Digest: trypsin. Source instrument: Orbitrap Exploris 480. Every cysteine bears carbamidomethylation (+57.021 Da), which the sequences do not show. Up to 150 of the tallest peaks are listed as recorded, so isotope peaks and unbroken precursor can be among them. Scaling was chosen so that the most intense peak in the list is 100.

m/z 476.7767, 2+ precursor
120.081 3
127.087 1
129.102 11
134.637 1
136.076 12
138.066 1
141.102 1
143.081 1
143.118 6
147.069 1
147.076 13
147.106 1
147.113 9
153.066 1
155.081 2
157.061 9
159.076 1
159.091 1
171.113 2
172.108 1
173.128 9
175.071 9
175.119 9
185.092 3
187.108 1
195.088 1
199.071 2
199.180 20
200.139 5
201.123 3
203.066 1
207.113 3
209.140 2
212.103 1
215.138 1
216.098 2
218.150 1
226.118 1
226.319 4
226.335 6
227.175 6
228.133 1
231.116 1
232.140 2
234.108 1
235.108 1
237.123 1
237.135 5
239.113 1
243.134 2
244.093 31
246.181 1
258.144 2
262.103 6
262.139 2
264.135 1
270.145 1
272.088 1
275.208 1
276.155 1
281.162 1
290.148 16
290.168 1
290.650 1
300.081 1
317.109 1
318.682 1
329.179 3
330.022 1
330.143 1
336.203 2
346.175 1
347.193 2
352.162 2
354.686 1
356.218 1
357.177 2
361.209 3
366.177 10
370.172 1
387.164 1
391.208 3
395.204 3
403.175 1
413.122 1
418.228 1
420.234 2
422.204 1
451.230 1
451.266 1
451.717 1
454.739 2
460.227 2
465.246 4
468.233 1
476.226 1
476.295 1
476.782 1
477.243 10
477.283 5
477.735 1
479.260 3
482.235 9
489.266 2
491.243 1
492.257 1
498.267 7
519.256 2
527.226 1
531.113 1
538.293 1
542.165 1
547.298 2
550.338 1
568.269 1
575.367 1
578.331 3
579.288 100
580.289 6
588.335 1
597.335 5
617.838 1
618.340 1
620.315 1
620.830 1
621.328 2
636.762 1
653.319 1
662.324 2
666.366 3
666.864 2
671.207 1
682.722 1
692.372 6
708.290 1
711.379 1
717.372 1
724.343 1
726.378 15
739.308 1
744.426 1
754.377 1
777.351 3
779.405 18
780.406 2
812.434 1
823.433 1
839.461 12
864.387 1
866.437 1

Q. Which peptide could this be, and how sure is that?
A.
1) ILEVHVDK	90%
2) IIEVHVDK	10%
These differ only by I and L, which have the same mass.

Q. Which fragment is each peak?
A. y(1) = 147.113, y(2) = 262.139, y(3) = 361.209, y(4) = 498.267, y(5) = 597.335, y(6) = 726.378, y(7) = 839.461, y(7) 2+ = 420.234, b(2) = 227.175, b(3) = 356.218, y(1)-H2O = 129.102, y(5)-H2O 2+ = 290.168, y(6)-H2O 2+ = 354.686, a(2) = 199.180
Apparently also in the isolation window: SSSLPSYGR (2+), giving b(2) = 175.071, y(1) = 175.119, y(2) = 232.140, b(3) = 262.103, y(3) = 395.204, y(4) = 482.235, y(5) = 579.288, y(6) = 692.372, y(7) = 779.405, y(8) = 866.437